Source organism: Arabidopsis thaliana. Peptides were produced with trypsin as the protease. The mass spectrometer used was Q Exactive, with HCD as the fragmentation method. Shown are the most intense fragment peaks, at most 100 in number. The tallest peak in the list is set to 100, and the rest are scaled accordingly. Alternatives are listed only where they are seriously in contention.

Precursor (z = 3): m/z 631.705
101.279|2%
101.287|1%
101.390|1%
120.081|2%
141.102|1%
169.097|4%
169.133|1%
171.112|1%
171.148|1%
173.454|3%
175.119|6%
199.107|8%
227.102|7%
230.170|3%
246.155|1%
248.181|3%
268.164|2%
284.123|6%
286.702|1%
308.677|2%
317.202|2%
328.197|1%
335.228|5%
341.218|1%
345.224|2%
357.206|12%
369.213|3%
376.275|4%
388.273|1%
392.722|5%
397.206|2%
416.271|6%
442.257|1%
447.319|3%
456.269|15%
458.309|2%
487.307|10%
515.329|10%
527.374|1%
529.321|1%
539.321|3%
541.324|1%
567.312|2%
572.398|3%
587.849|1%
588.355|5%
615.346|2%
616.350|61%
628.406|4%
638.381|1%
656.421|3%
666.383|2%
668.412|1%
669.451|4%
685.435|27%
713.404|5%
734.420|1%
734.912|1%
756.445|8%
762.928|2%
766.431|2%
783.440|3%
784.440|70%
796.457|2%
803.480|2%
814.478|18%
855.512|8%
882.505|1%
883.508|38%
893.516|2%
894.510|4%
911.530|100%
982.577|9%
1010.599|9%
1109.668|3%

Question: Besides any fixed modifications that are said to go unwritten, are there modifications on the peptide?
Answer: Yes. Modification(s): a TMT 6/10/11-plex tag on the N-terminus.

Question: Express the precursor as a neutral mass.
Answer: Using (m/z − 1.00728) × 3, the mass is 1892.093 Da.

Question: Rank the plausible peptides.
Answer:
  [+229.1629]-SVAEPAVVPEGLGLVAR, firm, 99%

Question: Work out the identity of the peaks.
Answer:
175.12	y1
246.16	y2
345.22	y3
458.31	y4
515.33	y5
685.44	y7
814.48	y8
911.53	y9
456.27	y9++
1010.60	y10
1109.67	y11
317.20	b1
416.27	b2
487.31	b3
616.35	b4
713.40	b5
784.44	b6
883.51	b7
982.58	b8
328.20	y3-NH3
668.41	y7-NH3
893.52	y9-H2O
894.51	y9-NH3
766.43	b6-H2O
388.27	a2
588.36	a4
756.45	a6
855.51	a7
141.10	internal PA-CO
169.10	internal PA
171.11	internal VA
199.11	internal EP-CO
227.10	internal EP
268.16	internal PAV
284.12	internal PEG
341.22	internal GLGL
397.21	internal VAEP
567.31	internal PEGLGL
230.17	cleaved tag

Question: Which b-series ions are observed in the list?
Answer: b1, b2, b3, b4, b5, b6, b7 and b8.

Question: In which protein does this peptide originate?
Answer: [Fructose-bisphosphate aldolase]-lysine N-methyltransferase, chloroplastic (LSMT-L, Q9XI84), residues 66 to 82; it is shared, with other genes numbering 3.